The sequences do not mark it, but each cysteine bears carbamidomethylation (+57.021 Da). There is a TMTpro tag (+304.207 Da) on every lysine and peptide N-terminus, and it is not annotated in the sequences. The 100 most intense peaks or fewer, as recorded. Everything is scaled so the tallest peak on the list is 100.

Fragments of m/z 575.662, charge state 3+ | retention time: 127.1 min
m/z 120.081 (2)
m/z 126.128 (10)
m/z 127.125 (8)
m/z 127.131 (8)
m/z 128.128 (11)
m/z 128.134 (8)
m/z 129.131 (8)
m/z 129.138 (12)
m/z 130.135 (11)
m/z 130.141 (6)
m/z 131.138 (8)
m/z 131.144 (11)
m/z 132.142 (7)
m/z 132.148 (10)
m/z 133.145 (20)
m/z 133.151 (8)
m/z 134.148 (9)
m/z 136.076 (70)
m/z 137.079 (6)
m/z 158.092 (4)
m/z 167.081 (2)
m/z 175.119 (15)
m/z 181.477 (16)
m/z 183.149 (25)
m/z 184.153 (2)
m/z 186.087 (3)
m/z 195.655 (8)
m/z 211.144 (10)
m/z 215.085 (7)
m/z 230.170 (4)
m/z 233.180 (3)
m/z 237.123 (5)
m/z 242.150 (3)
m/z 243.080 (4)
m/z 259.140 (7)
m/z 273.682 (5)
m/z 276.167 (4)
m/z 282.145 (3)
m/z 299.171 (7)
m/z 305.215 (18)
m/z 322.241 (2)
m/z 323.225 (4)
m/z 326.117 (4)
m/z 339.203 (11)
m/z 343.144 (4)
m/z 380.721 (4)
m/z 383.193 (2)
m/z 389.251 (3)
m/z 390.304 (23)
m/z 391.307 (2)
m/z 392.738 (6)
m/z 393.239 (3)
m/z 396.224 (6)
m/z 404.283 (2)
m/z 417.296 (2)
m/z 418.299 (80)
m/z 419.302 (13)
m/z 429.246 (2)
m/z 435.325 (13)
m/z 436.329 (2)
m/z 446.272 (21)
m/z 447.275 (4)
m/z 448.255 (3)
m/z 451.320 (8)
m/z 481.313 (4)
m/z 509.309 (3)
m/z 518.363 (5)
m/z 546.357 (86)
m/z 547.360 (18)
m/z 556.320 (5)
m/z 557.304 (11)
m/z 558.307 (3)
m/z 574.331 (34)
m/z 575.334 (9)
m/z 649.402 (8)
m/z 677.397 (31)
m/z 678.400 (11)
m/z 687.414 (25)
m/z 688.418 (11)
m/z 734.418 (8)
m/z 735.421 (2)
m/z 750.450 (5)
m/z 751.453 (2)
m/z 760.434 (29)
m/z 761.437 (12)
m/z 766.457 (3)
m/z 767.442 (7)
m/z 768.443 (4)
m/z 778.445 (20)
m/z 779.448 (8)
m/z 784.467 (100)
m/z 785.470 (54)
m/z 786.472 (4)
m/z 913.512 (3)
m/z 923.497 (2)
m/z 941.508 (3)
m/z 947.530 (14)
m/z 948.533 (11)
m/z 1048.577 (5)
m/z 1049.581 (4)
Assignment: IQMTYPLQGLTR
ID confidence: 99%
Modified residues: only the fixed ones
Elemental formula: C71[13C]7H130N18[15N]2O21S
Calculated mass: 1723.9616 Da
Explained intensity: 86%
Bonds covered: 10 of 11
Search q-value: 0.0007
Order not fixed by the main ion series: L7-Q8
Marked peaks: 126.128 reporter ion, 127.125 reporter ion, 127.131 reporter ion, 128.128 reporter ion, 128.134 reporter ion, 129.131 reporter ion, 129.138 reporter ion, 130.135 reporter ion, 130.141 reporter ion, 131.138 reporter ion, 131.144 reporter ion, 132.142 reporter ion, 132.148 reporter ion, 133.145 reporter ion, 133.151 reporter ion, 134.148 reporter ion, 136.076 imm Y, 137.079 imm Y 13C, 158.092 y1-NH3, 175.119 y1, 183.149 PL-CO internal, 184.153 PL-CO internal 13C, 186.087 QG internal, 211.144 PL internal, 242.150 LQ internal, 259.140 y2-NH3, 276.167 y2, 299.171 LQG internal, 305.215 cleaved tag, 339.203 PLQ internal, 389.251 y3, 390.304 a1, 391.307 a1 13C, 392.738 y7^2+, 393.239 y7^2+ 13C, 396.224 PLQG internal, 418.299 b1, 419.302 b1 13C, 429.246 y4-NH3, 446.272 y4, 447.275 y4 13C, 509.309 PLQGL internal, 518.363 a2, 546.357 b2, 547.360 b2 13C, 556.320 y5-H2O, 557.304 y5-NH3, 558.307 y5-NH3 13C, 649.402 a3, 677.397 b3, 678.400 b3 13C, 687.414 y6, 688.418 y6 13C, 750.450 a4, 751.453 a4 13C, 760.434 b4-H2O, 761.437 b4-H2O 13C, 766.457 y7-H2O, 767.442 y7-NH3, 768.443 y7-NH3 13C, 778.445 b4, 779.448 b4 13C, 784.467 y7, 785.470 y7 13C, 786.472 y7 13C2, 913.512 a5, 923.497 b5-H2O, 941.508 b5, 947.530 y8, 948.533 y8 13C, 1048.577 y9, 1049.581 y9 13C

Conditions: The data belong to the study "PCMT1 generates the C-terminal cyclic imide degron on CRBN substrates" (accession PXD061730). Organisms in this study: Homo sapiens and Mus musculus. Conditions of this sample: run type: fraction series; material: hippocampus; tmt channels: wild type and Crbn knockout mice (4 each); fraction: 10. Proteolysis: trypsin. Tandem mass spectra were obtained on Orbitrap Eclipse by means of HCD fragmentation.